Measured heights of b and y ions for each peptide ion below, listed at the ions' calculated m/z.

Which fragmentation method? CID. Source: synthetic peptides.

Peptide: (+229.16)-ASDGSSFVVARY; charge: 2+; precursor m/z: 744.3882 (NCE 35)
301.2073	16 = b1+
338.1823	2 = y2+
388.2393	6 = b2+
409.2194	4 = y3+
464.7480	1 = y8++
503.2663	79 = b3+
508.2878	5 = y4+
560.2878	4 = b4+
594.2882	2 = y11++
607.3562	26 = y5+
647.3198	6 = b5+
653.8513	59 = b11++
734.3518	16 = b6+
754.4246	3 = y6+
841.4567	7 = y7+
881.4202	26 = b7+
928.4887	3 = y8+
980.4886	23 = b8+
985.5101	100 = y9+
1079.5570	18 = b9+
1100.5371	7 = y10+
1150.5941	7 = b10+
1187.5691	16 = y11+

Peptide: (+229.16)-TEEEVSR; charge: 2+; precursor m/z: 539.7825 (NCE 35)
175.1190	25 = y1+
245.6346	11 = y4++
262.1510	6 = y2+
310.1559	2 = y5++
331.2179	8 = b1+
361.2194	56 = y3+
460.2605	32 = b2+
490.2620	49 = y4+
589.3031	41 = b3+
619.3046	32 = y5+
718.3456	100 = b4+
748.3472	14 = y6+
817.4141	51 = b5+
904.4461	38 = b6+

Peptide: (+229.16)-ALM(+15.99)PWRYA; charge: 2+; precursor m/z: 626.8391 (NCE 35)
500.7836	2 = b6++
561.3268	2 = b3+
595.2987	100 = y4+
692.3515	1 = y5+

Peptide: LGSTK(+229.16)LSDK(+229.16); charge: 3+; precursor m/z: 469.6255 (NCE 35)
171.1128	4 = b2+
188.6415	1 = y1++
258.1448	3 = b3+
289.6710	2 = y3++
346.2130	5 = y4++
359.1925	27 = b4+
376.2757	38 = y1+
415.2709	26 = b6++
458.7869	40 = b7++
491.3027	66 = y2+
516.3004	18 = b8++
524.8420	26 = y5++
575.3658	18 = y6++
578.3347	100 = y3+
618.8818	14 = y7++
647.3926	15 = y8++
691.4188	40 = y4+
716.4504	9 = b5+